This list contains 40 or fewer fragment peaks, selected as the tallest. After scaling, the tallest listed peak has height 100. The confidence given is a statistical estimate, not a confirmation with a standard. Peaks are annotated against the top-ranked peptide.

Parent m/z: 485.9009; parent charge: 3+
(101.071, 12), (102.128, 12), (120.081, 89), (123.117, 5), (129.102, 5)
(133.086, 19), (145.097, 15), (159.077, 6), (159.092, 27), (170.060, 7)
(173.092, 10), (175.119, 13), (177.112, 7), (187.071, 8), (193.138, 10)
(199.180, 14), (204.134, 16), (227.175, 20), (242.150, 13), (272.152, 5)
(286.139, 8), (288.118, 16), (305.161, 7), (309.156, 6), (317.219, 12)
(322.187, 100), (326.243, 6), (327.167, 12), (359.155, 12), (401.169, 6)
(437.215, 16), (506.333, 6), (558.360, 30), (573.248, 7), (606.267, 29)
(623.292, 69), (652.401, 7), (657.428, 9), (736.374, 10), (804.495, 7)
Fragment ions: {"120.081": "imm. F", "145.097": "a2", "159.077": "int AD-CO", "159.092": "imm. W", "173.092": "b2", "175.119": "y1", "187.071": "int AD", "286.139": "int DAV", "288.118": "b3", "305.161": "y2-NH3", "322.187": "y2", "359.155": "b4", "401.169": "int DAVD", "437.215": "y3", "573.248": "b6", "606.267": "y4-NH3", "623.292": "y4", "736.374": "y5"}
Assignment: TADAVDFIWDFR [99%]
Modified residues: none
Chemical formula: C68H94N16O20
Monoisotopic mass: 1454.6830 Da
Precursor mass error: -1.5 ppm
Backbone bonds with an ion: 9 of 11
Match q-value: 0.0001
From protein: Glycoprotein (transmembrane) nmb (gpnmb, E7F7J7)
Residues: 277-288
Neutral mass: 1454.681 Da

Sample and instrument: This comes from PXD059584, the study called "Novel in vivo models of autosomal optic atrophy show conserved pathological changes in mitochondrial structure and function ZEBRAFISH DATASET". Sample: Danio rerio. Sample conditions: material: larval heads. Digest: trypsin. MS used: Q Exactive. Fragment peaks have been charge-reduced to 1+ wherever their charge could be determined.